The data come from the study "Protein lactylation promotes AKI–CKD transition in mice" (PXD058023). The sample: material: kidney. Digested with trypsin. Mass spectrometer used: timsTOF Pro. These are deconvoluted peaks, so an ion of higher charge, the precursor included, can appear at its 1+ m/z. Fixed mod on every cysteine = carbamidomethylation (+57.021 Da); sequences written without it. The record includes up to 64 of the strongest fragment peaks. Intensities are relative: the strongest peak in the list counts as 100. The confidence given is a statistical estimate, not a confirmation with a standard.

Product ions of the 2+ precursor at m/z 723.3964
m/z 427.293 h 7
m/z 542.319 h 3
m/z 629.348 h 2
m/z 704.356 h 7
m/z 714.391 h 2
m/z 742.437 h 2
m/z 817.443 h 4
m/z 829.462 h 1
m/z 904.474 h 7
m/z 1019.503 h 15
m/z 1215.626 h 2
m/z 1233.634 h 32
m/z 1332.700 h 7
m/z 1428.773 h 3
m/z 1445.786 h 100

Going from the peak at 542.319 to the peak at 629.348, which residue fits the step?
The peaks are 87.029 apart, matching serine (S) with residue mass 87.032.

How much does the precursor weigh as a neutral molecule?
1444.778 Da. Working: subtract the proton mass 1.00728 from the m/z, then multiply by 2.

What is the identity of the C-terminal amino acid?
Arginine (R)

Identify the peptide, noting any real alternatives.
1. IVK[+86.0368]DSLSDEVVR | 90%

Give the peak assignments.
1445.786 precursor | 1233.634 y10 | 1019.503 y9 | 704.356 y6 | 1332.700 y11 | 427.293 b3 | 904.474 y8 | 817.443 y7 | 542.319 b4 | 629.348 b5 | 742.437 b6 | 714.391 precursor-18^2 | 1215.626 y10-18 | 829.462 b7

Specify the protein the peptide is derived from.
Hydroxysteroid dehydrogenase-like protein 2 (Hsdl2, Q2TPA8), residues 388 to 399.